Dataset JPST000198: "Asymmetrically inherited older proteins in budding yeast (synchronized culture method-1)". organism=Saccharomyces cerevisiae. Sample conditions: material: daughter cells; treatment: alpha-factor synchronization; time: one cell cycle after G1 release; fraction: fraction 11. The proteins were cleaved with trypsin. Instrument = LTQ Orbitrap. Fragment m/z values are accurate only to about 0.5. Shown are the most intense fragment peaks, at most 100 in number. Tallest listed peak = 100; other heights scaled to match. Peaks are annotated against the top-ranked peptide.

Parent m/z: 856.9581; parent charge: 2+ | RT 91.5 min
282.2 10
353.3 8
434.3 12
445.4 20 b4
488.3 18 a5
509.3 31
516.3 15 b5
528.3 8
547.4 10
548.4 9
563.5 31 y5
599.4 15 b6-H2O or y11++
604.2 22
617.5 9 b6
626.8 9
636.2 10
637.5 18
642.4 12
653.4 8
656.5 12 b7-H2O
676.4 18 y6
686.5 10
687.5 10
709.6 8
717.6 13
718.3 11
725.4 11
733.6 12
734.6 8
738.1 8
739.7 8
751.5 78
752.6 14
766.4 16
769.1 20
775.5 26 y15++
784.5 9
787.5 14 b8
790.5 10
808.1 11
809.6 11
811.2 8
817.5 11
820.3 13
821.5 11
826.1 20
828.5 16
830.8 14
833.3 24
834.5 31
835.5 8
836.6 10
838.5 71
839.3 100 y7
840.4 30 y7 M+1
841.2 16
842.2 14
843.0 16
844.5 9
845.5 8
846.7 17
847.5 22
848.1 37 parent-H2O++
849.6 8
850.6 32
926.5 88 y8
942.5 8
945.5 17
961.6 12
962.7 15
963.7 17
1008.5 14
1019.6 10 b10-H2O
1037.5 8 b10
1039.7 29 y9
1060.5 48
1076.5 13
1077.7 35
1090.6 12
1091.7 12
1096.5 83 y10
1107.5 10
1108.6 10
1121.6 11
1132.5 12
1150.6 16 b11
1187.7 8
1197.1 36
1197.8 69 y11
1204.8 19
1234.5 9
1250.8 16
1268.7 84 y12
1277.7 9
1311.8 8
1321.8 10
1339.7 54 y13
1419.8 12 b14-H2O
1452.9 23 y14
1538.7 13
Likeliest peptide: YPLAATGLSYISTVEK (confidence 99%)
Modified residues: none; Elemental formula: C79H125N17O25; Error: -0.9 ppm; Explained intensity: 41%; Bonds covered: 11 of 15; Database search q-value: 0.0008; Protein match: Lethal(2) giant larvae protein homolog SRO7 (SRO7, Q12038); Species: Saccharomyces cerevisiae; Stretches of unproven order: S12-K16